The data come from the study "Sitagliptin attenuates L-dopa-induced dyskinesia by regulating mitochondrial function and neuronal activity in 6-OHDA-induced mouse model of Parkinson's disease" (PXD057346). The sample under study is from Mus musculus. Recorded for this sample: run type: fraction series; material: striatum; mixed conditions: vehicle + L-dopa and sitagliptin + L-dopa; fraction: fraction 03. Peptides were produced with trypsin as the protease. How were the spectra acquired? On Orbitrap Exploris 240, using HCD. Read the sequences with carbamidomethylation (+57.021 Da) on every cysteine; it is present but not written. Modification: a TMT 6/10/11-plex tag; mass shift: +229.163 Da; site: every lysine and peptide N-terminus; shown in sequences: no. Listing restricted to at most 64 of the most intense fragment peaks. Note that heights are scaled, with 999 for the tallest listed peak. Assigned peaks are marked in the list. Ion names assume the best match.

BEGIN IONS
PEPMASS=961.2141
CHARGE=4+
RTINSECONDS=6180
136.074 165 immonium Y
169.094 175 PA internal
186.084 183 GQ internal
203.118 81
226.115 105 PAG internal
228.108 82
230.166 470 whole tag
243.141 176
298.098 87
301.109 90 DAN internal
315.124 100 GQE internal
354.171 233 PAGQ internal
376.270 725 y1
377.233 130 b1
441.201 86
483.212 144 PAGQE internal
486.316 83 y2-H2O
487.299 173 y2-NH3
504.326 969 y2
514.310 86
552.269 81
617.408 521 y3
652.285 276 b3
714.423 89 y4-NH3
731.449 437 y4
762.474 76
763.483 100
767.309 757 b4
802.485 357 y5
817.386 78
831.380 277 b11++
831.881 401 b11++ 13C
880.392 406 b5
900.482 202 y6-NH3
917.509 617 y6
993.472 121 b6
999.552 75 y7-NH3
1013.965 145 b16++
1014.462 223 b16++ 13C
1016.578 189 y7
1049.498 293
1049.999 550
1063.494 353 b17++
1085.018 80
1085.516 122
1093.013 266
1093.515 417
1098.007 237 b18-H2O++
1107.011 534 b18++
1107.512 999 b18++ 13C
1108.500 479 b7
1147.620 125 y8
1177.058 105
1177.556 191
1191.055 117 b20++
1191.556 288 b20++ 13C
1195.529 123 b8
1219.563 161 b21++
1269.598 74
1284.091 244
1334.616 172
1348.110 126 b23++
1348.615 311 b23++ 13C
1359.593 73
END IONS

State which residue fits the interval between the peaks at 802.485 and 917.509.
Peak-to-peak difference 115.024; matches aspartate (D), residue mass 115.027.

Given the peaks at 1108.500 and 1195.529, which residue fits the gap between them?
That is a gap of 87.029, so it matches serine (S) (residue mass 87.032).

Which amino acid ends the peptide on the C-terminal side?
Lysine (K).

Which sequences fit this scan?
FCDDILDSYFRPGPGGVSPAGQEMVDANLQK
Reliability: 0.99